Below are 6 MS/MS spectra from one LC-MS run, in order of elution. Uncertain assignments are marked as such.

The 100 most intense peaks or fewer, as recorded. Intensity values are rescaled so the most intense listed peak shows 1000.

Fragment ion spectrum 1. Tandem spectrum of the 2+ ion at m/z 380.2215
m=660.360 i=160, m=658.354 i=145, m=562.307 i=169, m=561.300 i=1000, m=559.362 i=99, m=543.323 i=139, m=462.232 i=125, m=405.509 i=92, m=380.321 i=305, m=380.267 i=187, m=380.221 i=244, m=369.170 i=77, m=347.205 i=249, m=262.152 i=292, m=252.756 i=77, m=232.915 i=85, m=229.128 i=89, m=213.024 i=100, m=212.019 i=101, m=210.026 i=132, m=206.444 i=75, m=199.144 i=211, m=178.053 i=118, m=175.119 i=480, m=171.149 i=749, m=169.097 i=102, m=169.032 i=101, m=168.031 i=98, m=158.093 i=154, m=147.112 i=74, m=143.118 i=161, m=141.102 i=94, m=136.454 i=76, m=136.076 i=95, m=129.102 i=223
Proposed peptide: no peptide assigned

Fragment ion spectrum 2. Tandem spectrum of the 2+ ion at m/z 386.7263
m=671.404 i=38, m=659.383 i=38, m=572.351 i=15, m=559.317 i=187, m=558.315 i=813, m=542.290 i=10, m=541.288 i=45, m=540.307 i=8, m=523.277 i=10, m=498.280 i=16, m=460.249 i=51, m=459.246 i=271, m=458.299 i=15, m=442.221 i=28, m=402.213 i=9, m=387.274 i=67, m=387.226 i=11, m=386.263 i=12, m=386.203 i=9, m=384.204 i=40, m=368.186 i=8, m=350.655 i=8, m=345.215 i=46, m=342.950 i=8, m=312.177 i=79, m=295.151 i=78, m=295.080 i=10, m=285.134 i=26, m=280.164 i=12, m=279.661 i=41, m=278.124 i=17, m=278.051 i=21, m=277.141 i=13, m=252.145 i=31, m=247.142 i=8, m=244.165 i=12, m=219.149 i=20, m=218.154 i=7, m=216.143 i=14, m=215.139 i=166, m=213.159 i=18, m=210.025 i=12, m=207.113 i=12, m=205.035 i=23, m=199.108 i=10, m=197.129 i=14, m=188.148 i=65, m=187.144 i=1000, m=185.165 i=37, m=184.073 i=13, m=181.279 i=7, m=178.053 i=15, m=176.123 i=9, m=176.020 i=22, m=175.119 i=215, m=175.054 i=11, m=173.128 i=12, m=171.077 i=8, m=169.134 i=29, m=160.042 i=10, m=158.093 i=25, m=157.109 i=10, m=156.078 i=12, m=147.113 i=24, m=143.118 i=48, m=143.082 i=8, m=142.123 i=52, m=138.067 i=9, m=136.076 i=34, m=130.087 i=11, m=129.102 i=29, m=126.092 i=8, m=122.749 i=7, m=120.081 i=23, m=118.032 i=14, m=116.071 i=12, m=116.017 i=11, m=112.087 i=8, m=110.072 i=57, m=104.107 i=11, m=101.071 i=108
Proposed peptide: no reliable match

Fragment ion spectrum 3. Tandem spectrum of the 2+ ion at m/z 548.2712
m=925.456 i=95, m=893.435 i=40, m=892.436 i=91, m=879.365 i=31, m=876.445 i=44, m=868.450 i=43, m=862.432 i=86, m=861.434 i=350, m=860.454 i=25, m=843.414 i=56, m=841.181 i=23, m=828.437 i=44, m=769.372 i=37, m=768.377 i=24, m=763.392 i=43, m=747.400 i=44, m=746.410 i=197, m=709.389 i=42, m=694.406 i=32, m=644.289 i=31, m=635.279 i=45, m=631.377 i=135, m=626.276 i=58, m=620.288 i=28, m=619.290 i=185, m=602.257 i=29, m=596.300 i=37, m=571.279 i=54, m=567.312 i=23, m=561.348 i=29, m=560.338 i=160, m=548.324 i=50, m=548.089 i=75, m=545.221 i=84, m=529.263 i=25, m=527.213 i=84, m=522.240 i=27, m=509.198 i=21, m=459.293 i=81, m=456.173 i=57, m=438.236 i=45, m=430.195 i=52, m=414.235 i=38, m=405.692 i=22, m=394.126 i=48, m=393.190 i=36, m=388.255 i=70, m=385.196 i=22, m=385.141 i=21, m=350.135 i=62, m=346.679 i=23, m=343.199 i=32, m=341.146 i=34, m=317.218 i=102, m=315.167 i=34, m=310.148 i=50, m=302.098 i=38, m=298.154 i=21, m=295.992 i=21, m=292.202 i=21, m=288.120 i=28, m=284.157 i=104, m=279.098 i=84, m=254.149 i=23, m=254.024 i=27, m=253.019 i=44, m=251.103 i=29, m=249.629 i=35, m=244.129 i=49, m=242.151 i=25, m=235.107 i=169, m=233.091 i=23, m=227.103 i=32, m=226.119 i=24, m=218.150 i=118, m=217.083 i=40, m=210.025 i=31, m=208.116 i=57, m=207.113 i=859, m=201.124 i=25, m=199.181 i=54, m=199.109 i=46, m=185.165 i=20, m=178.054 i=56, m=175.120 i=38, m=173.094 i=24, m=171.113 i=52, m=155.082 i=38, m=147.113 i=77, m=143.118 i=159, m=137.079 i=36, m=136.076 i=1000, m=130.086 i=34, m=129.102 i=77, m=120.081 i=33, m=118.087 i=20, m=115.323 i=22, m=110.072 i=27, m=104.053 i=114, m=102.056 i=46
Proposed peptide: no confident match

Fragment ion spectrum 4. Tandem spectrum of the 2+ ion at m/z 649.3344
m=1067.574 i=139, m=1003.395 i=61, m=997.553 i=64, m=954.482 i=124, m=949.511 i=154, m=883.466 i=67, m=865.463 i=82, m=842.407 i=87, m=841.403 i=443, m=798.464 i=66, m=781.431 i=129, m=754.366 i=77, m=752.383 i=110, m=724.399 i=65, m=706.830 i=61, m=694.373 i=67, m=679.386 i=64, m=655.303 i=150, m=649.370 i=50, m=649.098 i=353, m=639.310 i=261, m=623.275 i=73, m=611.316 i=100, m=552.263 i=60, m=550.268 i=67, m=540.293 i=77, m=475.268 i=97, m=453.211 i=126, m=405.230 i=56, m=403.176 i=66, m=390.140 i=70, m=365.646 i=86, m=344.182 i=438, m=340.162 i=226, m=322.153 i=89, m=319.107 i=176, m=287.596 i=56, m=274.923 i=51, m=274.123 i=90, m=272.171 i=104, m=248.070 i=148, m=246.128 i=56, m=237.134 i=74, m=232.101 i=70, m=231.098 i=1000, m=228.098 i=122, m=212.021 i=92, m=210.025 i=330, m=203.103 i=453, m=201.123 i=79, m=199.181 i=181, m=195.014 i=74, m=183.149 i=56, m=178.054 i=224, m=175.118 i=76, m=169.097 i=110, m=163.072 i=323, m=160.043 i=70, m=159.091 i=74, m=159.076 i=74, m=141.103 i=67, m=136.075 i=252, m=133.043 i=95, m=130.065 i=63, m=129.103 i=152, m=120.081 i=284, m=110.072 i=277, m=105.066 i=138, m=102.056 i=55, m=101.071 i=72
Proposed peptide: unidentified

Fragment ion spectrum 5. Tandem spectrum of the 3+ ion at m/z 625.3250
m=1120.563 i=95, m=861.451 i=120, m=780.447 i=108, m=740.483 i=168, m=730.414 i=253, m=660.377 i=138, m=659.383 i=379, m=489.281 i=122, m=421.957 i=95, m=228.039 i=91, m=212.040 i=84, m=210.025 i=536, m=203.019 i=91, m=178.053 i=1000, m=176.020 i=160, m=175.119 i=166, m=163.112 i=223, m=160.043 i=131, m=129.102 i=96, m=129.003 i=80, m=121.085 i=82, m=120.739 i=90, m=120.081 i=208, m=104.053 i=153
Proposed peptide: SPVFSHVSATMAGLNTVR
Estimated probability: 90%
Other possibilities: nothing close
Mods: none
Formula: C81H132N24O25S
Stretches of unproven order: S1-V7, S8-T10, G13-L14, N15-V17
Identified fragments: y6 at 659.38, y7 at 730.41, Imm-F at 120.08, y1 at 175.12, Imm-M at 104.05, y4 at 489.28, y8 at 861.45, y11 at 1120.56

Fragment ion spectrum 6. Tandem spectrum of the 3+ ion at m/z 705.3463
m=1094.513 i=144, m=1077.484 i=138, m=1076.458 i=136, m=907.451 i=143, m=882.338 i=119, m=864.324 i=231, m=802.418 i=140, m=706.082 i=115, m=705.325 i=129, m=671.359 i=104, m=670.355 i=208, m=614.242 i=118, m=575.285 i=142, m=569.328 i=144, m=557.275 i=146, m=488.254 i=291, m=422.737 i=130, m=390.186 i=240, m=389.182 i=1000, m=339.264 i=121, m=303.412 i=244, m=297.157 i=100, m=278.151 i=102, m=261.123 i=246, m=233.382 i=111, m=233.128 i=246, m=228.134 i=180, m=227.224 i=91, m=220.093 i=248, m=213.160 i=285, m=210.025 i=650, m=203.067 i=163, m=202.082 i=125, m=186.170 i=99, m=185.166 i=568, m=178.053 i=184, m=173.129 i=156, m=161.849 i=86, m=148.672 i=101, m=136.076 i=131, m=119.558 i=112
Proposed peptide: unknown

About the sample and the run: The digestion used trypsin. Instrument: Q Exactive, HCD.